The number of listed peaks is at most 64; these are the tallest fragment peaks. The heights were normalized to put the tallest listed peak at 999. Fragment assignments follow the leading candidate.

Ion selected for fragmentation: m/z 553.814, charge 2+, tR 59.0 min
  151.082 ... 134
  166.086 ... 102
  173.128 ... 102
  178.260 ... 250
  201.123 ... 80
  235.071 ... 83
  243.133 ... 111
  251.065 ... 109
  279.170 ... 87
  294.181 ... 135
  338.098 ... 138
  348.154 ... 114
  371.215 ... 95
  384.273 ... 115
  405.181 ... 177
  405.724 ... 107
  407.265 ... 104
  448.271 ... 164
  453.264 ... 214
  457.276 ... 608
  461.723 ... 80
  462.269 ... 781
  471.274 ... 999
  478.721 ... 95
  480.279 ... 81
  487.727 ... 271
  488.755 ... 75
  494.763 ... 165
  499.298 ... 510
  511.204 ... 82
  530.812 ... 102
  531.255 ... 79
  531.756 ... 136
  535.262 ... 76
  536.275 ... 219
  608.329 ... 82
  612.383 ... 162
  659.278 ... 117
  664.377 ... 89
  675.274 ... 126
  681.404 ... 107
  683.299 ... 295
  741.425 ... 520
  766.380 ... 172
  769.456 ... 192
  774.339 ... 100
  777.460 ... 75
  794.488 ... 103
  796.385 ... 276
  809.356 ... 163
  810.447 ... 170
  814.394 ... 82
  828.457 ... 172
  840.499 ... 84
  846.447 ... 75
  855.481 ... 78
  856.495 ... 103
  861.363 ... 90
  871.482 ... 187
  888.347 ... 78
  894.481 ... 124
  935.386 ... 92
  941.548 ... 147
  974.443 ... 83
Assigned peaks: 166.086 = y(1)+, 279.170 = y(2)+, 608.329 = y(5)+, 384.273 = b(3)+, 499.298 = b(4)+, 612.383 = b(5)+, 741.425 = b(6)+, 371.215 = b(6)++, 828.457 = b(7)+, 941.548 = b(8)+, 471.274 = b(8)++, 810.447 = b(7)-H2O+, 405.724 = b(7)-H2O++, 462.269 = b(8)-H2O++
Ranking:
1. RVKDLESLF (confidence 0.99)
PTMs: none
Bonds covered: 6 of 8
Protein: Lamin-B2 (LMNB2, Q03252)
Protein positions: 148-156
Neutral mass: 1105.613 Da
Order not shown by the fragments: R1-K3

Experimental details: The sample was obtained from Homo sapiens. Sample details: material: brain tumor tissue; clinical group: medulloblastoma; extract: HLA class I immunoprecipitation (W6/32). The peptides went into the measurement without being digested by a protease. Fragmentation by CID; spectra measured on Orbitrap Fusion Lumos.